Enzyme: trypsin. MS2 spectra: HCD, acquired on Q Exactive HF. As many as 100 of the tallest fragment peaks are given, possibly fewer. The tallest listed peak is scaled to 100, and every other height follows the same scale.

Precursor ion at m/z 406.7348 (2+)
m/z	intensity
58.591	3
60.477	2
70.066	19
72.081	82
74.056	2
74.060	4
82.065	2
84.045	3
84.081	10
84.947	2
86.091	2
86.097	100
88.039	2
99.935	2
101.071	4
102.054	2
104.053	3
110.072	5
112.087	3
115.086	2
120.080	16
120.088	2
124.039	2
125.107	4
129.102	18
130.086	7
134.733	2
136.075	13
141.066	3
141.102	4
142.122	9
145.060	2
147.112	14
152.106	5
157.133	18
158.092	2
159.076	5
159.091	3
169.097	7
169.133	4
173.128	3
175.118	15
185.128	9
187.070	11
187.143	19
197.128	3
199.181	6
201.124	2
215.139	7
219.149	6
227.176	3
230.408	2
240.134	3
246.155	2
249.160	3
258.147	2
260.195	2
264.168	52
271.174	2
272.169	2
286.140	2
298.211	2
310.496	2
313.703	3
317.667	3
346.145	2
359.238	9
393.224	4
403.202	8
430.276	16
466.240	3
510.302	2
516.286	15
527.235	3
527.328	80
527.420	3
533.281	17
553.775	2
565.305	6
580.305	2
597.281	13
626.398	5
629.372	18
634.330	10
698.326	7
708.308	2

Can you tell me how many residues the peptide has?
Residues: 8.

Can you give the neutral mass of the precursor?
The m/z less the proton mass (1.00728), all multiplied by 2, is 811.455 Da.

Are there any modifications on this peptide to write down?
No modifications to list.

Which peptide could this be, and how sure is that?
ADVPAIAR
Chance of being right: 99%

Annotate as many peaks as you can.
{"y1": 175.12, "y2": 246.16, "y3": 359.24, "y4": 430.28, "y5": 527.33, "y5++": 264.17, "y6": 626.40, "y6++": 313.70, "b2": 187.07, "b3": 286.14, "y1-NH3": 158.09, "y5-NH3": 510.30, "a2": 159.08, "a3": 258.15, "internal-PA-CO": 141.10, "internal-AI-CO": 157.13, "internal-PA": 169.10, "internal-VP-CO": 169.13, "internal-AI": 185.13, "internal-VP": 197.13, "imm. P": 70.07, "imm. V": 72.08, "imm. L/I": 86.10, "imm. D": 88.04, "imm. R-NH3": 112.09}

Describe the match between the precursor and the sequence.
A theoretical m/z of 406.7349 puts the error at -0.2 ppm.

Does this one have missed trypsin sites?
No.

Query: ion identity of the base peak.
mz=86.097; ion=imm. L/I; description=the immonium ion of leucine or isoleucine

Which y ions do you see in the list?
y1, y2, y3, y4, y5 and y6.